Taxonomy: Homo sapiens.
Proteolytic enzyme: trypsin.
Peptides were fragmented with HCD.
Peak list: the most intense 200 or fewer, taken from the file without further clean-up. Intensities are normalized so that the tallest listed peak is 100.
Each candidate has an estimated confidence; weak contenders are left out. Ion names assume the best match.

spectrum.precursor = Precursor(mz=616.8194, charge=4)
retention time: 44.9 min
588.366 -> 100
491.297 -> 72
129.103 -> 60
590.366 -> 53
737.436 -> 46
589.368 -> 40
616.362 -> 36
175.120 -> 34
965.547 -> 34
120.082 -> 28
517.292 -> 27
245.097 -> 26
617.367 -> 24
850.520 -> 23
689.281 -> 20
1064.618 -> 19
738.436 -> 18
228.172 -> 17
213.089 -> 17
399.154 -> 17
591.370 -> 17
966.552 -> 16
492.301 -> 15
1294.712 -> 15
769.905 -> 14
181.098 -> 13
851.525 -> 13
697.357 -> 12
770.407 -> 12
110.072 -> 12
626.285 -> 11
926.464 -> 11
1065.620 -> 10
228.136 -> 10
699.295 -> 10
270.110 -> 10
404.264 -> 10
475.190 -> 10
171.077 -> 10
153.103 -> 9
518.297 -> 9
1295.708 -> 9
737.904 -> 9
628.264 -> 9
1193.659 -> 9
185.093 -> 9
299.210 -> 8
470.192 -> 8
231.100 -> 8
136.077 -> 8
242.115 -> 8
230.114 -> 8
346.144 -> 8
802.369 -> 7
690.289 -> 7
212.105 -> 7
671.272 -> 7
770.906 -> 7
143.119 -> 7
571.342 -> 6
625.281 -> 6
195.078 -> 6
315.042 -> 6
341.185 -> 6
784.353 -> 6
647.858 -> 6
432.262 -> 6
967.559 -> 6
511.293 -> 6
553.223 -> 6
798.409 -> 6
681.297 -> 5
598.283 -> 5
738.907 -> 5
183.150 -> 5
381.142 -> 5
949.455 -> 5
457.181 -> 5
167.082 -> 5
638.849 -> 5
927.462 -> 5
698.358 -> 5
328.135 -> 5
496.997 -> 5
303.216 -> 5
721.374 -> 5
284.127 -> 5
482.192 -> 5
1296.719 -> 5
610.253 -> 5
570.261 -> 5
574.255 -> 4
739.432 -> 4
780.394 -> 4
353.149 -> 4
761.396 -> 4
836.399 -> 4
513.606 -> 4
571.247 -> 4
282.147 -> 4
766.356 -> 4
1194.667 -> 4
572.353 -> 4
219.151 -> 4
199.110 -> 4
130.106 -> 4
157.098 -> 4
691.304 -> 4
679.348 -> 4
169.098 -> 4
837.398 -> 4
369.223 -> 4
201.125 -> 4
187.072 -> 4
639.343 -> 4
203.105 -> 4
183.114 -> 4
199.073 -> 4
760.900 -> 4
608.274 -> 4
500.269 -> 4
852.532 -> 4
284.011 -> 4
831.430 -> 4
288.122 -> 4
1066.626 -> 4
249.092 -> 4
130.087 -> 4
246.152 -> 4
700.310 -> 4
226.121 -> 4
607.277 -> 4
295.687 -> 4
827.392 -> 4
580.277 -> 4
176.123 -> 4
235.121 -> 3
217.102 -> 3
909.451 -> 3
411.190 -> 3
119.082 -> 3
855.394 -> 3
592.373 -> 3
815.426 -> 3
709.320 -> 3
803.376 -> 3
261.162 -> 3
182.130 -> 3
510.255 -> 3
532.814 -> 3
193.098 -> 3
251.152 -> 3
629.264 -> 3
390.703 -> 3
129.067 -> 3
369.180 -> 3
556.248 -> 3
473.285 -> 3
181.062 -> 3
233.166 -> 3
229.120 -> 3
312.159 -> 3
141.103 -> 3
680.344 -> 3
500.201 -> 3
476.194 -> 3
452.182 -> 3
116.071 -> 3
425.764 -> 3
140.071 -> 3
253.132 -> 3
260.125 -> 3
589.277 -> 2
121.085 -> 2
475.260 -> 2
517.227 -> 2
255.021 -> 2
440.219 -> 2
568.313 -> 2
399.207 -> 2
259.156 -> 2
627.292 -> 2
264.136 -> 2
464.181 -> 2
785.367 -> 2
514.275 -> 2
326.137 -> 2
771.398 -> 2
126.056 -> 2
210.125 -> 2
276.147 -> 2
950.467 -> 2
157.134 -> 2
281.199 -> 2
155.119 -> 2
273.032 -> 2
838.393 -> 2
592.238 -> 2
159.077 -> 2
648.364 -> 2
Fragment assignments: 491.297 = y4+, 590.366 = y5+, 737.436 = y6+, 175.120 = y1+, 965.547 = y8+, 120.082 = F immonium, 245.097 = int. PM[Oxidation], 850.520 = y7+, 689.281 = int. PM[Oxidation]TEVD, 1064.618 = y9+, 738.436 = y6+ M+1, 228.172 = b2+, 213.089 = int. PD, 399.154 = int. PDGE, 591.370 = y5+ M+1, 966.552 = y8+ M+1, 492.301 = y4+ M+1, 1294.712 = y11+, 769.905 = y13++, 851.525 = y7+ M+1, 697.357 = b7+, 770.407 = a8+, 926.464 = b9+, 1065.620 = y9+ M+1, 270.110 = int. PDG, 404.264 = y3+, 475.190 = int. PM[Oxidation]TE, 1295.708 = y11+ M+1, 737.904 = y13-CH4SO++, 628.264 = int. PDGETQ, 1193.659 = y10+, 185.093 = int. PD-CO, 299.210 = b3+, 231.100 = int. ET, 230.114 = int. TQ, 346.144 = int. PM[Oxidation]T, 690.289 = int. PM[Oxidation]TEVD M+1, 212.105 = int. TQ-H2O, 647.858 = y11++, 967.559 = y8+ M+2, 511.293 = b5+, 798.409 = b8+, 638.849 = y11-H2O++, 927.462 = b9+ M+1, 698.358 = b7+ M+1, 328.135 = int. PM[Oxidation]T-H2O, 303.216 = y2+, 721.374 = y12++, 284.127 = int. APD, 1296.719 = y11+ M+2, 574.255 = int. PM[Oxidation]TEV, 780.394 = b8-H2O+, 761.396 = y13-NH3++, 513.606 = y13+++, 1194.667 = y10+ M+1, 572.353 = y5-H2O+, 679.348 = b7-H2O+, 169.098 = int. AP, 369.223 = y6++, 201.125 = int. EV-CO, 187.072 = int. GE, 639.343 = y11-NH3++, 203.105 = int. ET-CO, 760.900 = y13-H2O++, 852.532 = y7+ M+2, 288.122 = int. GET, 1066.626 = y9+ M+2, 249.092 = int. M[Oxidation]T, 246.152 = y4++, 226.121 = int. QP, 295.687 = y5++, 176.123 = y1+ M+1, 217.102 = int. PM[Oxidation]-CO, 592.373 = y5+ M+2, 261.162 = int. LF, 532.814 = y9++, 629.264 = int. PDGETQ M+1, 390.703 = b8-H2O++, 473.285 = y4-H2O+, 233.166 = int. LF-CO, 229.120 = int. EV, 141.103 = b3-H2O++, 500.201 = int. PDGET, 476.194 = int. PM[Oxidation]TE M+1, 425.764 = y7++, 121.085 = F immonium M+1, 475.260 = int. VDLF, 568.313 = b6+, 276.147 = b6-NH3++, 281.199 = b3-H2O+, 159.077 = int. GE-CO, 648.364 = y11++ M+1
Shortlist:
1. VKAPDGETQPM[Oxidation]TEVDLFVSTKR (0.99)
PTMs: oxidation on M11 | Formula: C106H174N28O37S | Calculated monoisotopic mass: 2463.2315 Da | Precursor mass error: +6.9 ppm | Share of listed intensity explained: 54% | Backbone bonds with an ion: 19 of 21 | Species: Homo sapiens | Order not fixed by the main ion series: V1-K2, P4-D5